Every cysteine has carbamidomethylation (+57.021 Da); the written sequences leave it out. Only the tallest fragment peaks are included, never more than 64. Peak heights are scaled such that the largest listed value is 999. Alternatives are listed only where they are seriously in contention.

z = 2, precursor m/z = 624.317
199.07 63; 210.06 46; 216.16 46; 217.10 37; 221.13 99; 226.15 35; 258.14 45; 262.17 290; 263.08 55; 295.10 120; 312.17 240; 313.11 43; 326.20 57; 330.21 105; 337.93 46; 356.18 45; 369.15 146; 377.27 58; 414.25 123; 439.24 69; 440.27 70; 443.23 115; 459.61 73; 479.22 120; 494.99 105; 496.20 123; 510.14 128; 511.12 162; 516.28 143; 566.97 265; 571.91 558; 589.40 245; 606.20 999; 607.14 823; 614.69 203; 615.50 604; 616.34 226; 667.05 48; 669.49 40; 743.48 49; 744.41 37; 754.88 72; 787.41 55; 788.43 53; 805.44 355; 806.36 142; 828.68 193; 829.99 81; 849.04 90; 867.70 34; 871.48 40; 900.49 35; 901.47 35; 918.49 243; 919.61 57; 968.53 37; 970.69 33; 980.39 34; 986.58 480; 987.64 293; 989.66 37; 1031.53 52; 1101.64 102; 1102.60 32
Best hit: DTLLWNKN(deam)DK [99%]
PTMs: deamidation on N8 | Matched intensity: 41% | Bond coverage: 8 of 9 | Taxon: Saccharomyces cerevisiae | Precursor neutral mass: 1246.619 Da | Order not shown by the fragments: W5-N6
Peak assignments: y2 (262.17), y3 (377.27), y6 (805.44), y7 (918.49), y8 (1031.53), y8^2 (516.28), y9^2 (566.97), b2 (217.10), b3 (330.21), b4 (443.23), b6 (743.48), b7 (871.48), b8 (986.58), b9 (1101.64), y6-H2O (787.41), y7-H2O (900.49), y7-NH3 (901.47), b2-H2O (199.07), b3-H2O (312.17), b8-H2O (968.53), p-H2O^2 (615.50), y6 iso1 (806.36), y7 iso1 (919.61), b8 iso1 (987.64), b9 iso1 (1102.60)

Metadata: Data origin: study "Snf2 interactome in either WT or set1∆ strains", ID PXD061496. The specimen is from Saccharomyces cerevisiae. The study asks whether the histone H3K4 methyltransferase complex SET1C/COMPASS interacts with and methylates the SWI/SNF remodeler subunit Snf2 in vivo. GFP-tagged Snf2 was affinity-purified with GFP nanobodies from wild-type and set1 deletion yeast strains (three biological replicates each, plus untagged controls), and co-purifying proteins and modifications were identified by LC-MS/MS. Recorded for this sample: material: Snf2-GFP affinity purification; extract: GFP nanobody pull-down, in-gel trypsin digest. Proteins were subjected to digestion with trypsin. The instrument used was Orbitrap Fusion. MS2 resolution: low (0.5 m/z tolerance).